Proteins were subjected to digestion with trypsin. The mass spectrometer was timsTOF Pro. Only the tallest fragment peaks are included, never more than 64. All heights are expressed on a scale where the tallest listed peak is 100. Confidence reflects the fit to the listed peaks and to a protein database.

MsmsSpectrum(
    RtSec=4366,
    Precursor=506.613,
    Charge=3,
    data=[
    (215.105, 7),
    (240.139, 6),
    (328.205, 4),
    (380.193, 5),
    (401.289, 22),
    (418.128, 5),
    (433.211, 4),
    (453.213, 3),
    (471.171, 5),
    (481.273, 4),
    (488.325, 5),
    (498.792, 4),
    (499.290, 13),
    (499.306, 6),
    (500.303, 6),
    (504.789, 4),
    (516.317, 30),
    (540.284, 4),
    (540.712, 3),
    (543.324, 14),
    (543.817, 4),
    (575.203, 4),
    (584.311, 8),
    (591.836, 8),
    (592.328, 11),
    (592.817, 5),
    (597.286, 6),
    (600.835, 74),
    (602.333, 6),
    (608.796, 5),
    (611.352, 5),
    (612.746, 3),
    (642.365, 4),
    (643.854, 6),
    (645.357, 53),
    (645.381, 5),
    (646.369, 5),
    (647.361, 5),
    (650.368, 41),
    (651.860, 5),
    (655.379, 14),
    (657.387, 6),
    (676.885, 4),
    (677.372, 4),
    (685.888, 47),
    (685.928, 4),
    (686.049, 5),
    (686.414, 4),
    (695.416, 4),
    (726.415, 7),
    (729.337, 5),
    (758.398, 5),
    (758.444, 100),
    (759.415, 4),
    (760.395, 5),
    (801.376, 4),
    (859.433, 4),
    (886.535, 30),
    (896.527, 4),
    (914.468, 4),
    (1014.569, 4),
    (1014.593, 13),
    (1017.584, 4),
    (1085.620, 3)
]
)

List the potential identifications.
FAVDAQKLEDLIR - confident, 99%

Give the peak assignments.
{"215.105": "internal VD", "401.289": "y3+", "433.211": "b4+", "498.792": "y8-H2O++", "499.290": "y4-NH3+", "516.317": "y4+", "543.324": "y9++", "591.836": "y10-H2O++", "592.328": "y10-NH3++", "600.835": "y10++", "645.357": "y5+", "650.368": "y11++", "676.885": "y12-H2O++", "677.372": "y12-NH3++", "685.888": "y12++", "758.444": "y6+", "760.395": "b7+", "886.535": "y7+", "1014.593": "y8+", "1085.620": "y9+"}

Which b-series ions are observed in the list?
b4 and b7.

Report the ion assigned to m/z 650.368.
What appears at m/z 650.368 is y11++, namely the last 11 residues (VDAQKLEDLIR), charge 2+.